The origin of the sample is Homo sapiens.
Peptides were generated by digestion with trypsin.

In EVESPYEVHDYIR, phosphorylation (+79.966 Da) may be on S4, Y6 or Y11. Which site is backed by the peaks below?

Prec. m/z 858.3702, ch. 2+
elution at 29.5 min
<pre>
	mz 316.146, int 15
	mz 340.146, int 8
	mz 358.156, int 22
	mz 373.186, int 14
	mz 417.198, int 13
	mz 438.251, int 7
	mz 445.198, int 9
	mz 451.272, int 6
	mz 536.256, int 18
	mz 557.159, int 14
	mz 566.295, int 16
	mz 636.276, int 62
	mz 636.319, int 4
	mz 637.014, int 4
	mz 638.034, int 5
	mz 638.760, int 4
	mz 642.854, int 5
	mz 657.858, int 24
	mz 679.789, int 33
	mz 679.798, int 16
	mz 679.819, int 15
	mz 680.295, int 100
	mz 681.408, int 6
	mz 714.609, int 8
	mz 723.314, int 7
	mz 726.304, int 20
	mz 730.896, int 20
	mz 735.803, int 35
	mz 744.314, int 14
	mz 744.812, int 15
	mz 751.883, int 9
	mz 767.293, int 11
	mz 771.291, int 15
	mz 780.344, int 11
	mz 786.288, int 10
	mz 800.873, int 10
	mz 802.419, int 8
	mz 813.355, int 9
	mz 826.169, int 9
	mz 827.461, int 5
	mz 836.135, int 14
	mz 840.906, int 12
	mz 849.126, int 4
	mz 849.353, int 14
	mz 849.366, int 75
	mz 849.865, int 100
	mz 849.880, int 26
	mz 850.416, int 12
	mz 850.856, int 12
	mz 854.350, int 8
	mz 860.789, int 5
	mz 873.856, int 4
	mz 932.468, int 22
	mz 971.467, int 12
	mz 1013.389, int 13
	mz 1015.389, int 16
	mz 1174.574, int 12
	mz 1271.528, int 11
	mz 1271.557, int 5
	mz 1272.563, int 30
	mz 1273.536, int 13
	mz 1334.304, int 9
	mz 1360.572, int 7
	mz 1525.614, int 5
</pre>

The site that agrees with b4 at 445.198, y9++ at 636.276 and y9 at 1271.557 is Y6 and not S4. Supporting ion data: y4 at 566.295, y6 at 802.419 and b8 at 1013.389. Fit: Y6, not Y11. The modification resides on Y6; written in full, EVESPY[Phospho]EVHDYIR.

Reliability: firm
Fragment matches:
mz,ion
451.272,y3
566.295,y4
802.419,y6
1271.557,y9
636.276,y9++
679.789,y10++
744.314,y11++
358.156,b3
445.198,b4
1013.389,b8
735.803,y11-NH3++
340.146,b3-H2O
417.198,a4
849.366,parent-H2O++
849.865,parent-NH3++
744.812,y11++ isotope